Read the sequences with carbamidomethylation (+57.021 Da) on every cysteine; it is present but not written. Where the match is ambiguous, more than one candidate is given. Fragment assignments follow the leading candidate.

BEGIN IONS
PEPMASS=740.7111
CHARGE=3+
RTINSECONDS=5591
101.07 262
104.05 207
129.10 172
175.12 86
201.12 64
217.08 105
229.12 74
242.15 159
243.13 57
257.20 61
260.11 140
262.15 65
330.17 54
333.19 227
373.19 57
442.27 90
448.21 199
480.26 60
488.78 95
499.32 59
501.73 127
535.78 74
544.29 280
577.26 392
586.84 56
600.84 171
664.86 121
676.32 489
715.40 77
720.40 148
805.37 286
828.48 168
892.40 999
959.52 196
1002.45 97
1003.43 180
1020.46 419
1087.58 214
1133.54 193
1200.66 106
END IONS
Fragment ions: Imm-Q at 101.07, Imm-M at 104.05, b2^2 at 129.10, y1 at 175.12, internal-DL-CO at 201.12, internal-TD at 217.08, internal-DL at 229.12, internal-QL at 242.15, internal-LE at 243.13, b2 at 257.20, internal-MQ at 260.11, y2 at 262.15, internal-TDL at 330.17, y3 at 333.19, internal-LMQ at 373.19, y4 at 448.21, b8^2 at 480.26, b4 at 499.32, y9-H2O^2 at 501.73, b9-NH3^2 at 535.78, b9^2 at 544.29, y5 at 577.26, b10^2 at 600.84, b11^2 at 664.86, y6 at 676.32, b6 at 715.40, y7 at 805.37, b7 at 828.48, y8 at 892.40, b8 at 959.52, y9-H2O at 1002.45, y9-NH3 at 1003.43, y9 at 1020.46, b9 at 1087.58, y10 at 1133.54, b10 at 1200.66
Proposed peptides:
* KKLETDLMQLQSEVEDASR: 0.99
Mods: none | Mass error: +0.5 ppm | Explained intensity: 95% | Bond coverage: 15 of 18 | Source protein: Myosin-3 (MYH3, P11055) | Measured neutral mass: 2219.111 Da | Order not fixed by the main ion series: L3-E4, T5-D6

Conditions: In terms of species, the sample is from Homo sapiens. Experimental condition: method: strong cation exchange fractionation; extract: strong cation exchange peptide fraction; fraction: SCX fraction 5. Digestion was done with trypsin. MS2 fragmentation method: HCD.